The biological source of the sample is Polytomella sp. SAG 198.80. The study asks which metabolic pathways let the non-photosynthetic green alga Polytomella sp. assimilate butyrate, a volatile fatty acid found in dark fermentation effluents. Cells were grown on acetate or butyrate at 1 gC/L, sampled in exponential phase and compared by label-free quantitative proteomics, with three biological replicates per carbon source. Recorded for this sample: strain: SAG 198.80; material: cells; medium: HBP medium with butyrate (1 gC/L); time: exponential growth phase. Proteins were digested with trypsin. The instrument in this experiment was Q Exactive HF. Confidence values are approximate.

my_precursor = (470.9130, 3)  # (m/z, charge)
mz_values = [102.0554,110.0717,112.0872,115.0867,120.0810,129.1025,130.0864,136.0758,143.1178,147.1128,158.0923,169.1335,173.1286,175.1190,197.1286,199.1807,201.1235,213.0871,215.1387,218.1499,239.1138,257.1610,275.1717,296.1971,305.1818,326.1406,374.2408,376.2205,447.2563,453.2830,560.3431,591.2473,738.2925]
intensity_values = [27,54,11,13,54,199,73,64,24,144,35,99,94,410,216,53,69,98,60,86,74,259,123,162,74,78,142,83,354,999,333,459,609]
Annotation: 591.2473 (b6-H2O); 447.2563 (y5); 560.3431 (y6); 129.1025 (y1-H2O); 147.1128 (y1); 213.0871 (int PD); 218.1499 (y2); 376.2205 (y4); 305.1818 (y3); 239.1138 (b2); 130.0864 (y1-NH3); 201.1235 (y2-NH3); 110.0717 (H immonium); 102.0554 (E immonium)
Assignment: THSPDAELLAASAK
Conf.: very high, 99%
Could also be: n/a
Modified residues: none
Calculated monoisotopic mass: 1409.7151 Da
Explained intensity: 38%
Bond coverage: 7 of 13
From protein: Translocation protein SEC62 (PPAR00522_LOCUS10353, A0A7S0YFT9)
Order taken from the database: T1-H2, S3-L8